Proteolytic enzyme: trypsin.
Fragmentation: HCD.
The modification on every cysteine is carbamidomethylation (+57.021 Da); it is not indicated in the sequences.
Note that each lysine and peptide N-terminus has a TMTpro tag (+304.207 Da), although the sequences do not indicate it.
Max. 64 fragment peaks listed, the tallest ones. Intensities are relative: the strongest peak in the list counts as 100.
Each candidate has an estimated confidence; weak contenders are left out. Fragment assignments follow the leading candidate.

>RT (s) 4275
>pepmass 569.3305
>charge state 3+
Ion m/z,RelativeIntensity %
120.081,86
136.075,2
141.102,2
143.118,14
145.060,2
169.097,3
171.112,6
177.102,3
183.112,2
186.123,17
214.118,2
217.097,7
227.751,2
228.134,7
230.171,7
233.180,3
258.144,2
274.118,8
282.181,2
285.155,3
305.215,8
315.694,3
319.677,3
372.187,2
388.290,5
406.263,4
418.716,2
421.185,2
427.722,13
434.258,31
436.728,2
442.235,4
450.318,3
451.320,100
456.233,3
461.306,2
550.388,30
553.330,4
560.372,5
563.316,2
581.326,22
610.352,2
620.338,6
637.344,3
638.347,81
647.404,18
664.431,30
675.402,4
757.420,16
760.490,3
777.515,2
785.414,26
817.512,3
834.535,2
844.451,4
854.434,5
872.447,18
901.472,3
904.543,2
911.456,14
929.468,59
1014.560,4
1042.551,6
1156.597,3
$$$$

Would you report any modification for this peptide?
The answer is no.

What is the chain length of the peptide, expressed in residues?
10 residues.

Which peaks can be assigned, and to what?
451.320	y1+ +K
550.388	y2+ +V
664.431	y3+ +N
777.515	y4+ +L
834.535	y5+ +G
434.258	b1+ +E
581.326	b2+ +F
638.347	b3+ +G
785.414	b4+ +F
872.447	b5+ +S
929.468	b6+ +G
1042.551	b7+ +L
1156.597	b8+ +N
647.404	y3-NH3+
760.490	y4-NH3+
817.512	y5-NH3+
904.543	y6-NH3+
620.338	b3-H2O+
854.434	b5-H2O+
911.456	b6-H2O+
406.263	a1+
553.330	a2+
610.352	a3+
757.420	a4+
844.451	a5+
901.472	a6+
1014.560	a7+
143.118	int(GL-CO)
145.060	int(SG)
171.112	int(GL)
186.123	int(NV-CO)
214.118	int(NV)
228.134	int(LN)
258.144	int(SGL)
285.155	int(GLN)
372.187	int(SGLN)
120.081	Imm-F
305.215	tag ion

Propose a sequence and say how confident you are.
EFGFSGLNVK
Confidence: 99%

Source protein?
Cytoskeleton-associated protein 5 (CKAP5, Q14008), residues 745 to 754.

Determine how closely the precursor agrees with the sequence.
Calc. m/z 569.3305, error 0.0 ppm.

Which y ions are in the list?
y1, y2, y3, y4 and y5.